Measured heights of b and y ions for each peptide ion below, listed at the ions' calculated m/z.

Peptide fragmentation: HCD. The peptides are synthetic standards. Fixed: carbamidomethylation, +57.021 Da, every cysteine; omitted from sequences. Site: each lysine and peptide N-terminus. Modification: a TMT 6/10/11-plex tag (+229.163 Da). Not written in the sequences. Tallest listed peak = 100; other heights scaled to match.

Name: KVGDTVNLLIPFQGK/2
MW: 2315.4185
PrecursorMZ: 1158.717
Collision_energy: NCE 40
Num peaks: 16
376.2757 100 y1
433.2972 40 y2
561.3558 27 y3
586.8556 63 b7++
587.4281 46 b1
643.3976 28 b8++
686.4965 18 b2
699.9397 14 b9++
708.4242 18 y4
805.4769 96 y5
858.5449 42 b4
959.5926 16 b5
1172.7040 73 b7
1285.7880 42 b8
1398.8721 33 b9
1511.9562 15 b10

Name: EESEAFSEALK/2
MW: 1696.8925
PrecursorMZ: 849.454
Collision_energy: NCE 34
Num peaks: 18
359.2128 48 b1
376.2757 100 y1
488.2554 48 b2
489.3598 36 y2
560.3969 48 y3
575.2874 18 b3
689.4395 14 y4
704.3300 51 b4
775.3671 44 b5
922.4355 27 b6
923.5400 19 y6
994.5771 20 y7
1009.4676 12 b7
1123.6196 7 y8
1138.5101 24 b8
1209.5472 24 b9
1322.6313 15 b10
1339.6943 9 y10

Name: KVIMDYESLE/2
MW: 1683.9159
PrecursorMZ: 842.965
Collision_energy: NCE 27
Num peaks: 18
148.0604 6 y1
261.1445 9 y2
348.1765 4 y3
477.2191 1 y4
523.3276 69 b5++
587.4281 4 b1
604.8593 16 b6++
640.2825 1 y5
669.3806 70 b7++
686.4965 3 b2
712.8966 100 b8++
769.4387 41 b9++
799.5806 4 b3
930.6211 2 b4
1045.6479 5 b5
1208.7113 2 b6
1337.7539 4 b7
1424.7860 2 b8

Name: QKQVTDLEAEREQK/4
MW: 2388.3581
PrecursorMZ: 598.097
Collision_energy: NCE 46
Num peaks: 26
358.2288 36 b1
376.2757 44 y1
395.2426 19 y4++
422.2763 44 b3++
459.7639 2 y5++
471.8105 17 b4++
495.2825 24 y6++
504.3343 31 y2
522.3343 9 b5++
559.8038 3 y7++
579.8478 100 b6++
616.3458 33 y8++
629.3510 2 b12+++
633.3769 23 y3
636.3898 17 b7++
673.8593 3 y9++
678.0528 6 y13+++
700.9111 15 b8++
724.3831 8 y10++
736.4297 3 b9++
773.9174 2 y11++
789.4780 2 y4
800.9510 4 b10++
837.9467 2 y12++
1231.6843 4 y8
1447.7590 2 y10

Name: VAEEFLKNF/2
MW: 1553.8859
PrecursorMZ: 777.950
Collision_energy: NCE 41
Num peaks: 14
329.2386 95 b1
400.2757 51 b2
529.3184 57 b3
637.3871 48 y3
638.3893 32 b7++
658.3609 100 b4
695.4108 22 b8++
750.4711 30 y4
805.4293 75 b5
897.5396 21 y5
918.5134 45 b6
1026.5822 15 y6
1155.6248 9 y7
1226.6619 26 y8